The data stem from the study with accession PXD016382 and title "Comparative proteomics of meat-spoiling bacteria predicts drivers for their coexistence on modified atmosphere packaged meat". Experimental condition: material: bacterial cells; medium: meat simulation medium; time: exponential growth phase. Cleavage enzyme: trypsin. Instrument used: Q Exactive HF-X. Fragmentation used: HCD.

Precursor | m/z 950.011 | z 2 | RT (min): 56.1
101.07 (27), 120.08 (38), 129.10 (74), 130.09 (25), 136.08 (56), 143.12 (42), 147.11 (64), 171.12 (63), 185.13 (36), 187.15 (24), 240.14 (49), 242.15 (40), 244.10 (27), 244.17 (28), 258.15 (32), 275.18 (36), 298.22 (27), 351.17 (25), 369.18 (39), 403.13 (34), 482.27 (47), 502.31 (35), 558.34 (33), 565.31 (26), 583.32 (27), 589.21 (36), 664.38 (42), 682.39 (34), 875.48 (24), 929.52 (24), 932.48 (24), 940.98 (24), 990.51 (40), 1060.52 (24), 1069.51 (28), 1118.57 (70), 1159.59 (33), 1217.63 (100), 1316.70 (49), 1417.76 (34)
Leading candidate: (pyro)-QKELTVVQDEMLNIQK (almost certain, 99%)
Monoisotopic mass: 1897.9819 Da; Share of listed intensity explained: 63%; Backbone bonds with an ion: 11 of 15; Source protein: Uncharacterized protein (CKN69_01465, A0A2R7ZYL4); Precursor neutral mass: 1898.007 Da
Assigned peaks:
| m/z | ion |
|---|---|
| 147.11 | y1 |
| 275.18 | y2 |
| 502.31 | y4 |
| 875.48 | y7 |
| 990.51 | y8 |
| 1118.57 | y9 |
| 1217.63 | y10 |
| 1316.70 | y11 |
| 1417.76 | y12 |
| 240.14 | b2 |
| 369.18 | b3 |
| 482.27 | b4 |
| 583.32 | b5 |
| 682.39 | b6 |
| 129.10 | y1-H2O |
| 130.09 | y1-NH3 |
| 258.15 | y2-NH3 |
| 351.17 | b3-H2O |
| 565.31 | b5-H2O |
| 664.38 | b6-H2O |
| 242.15 | IQ internal |
| 244.10 | QD internal |
| 101.07 | immonium Q |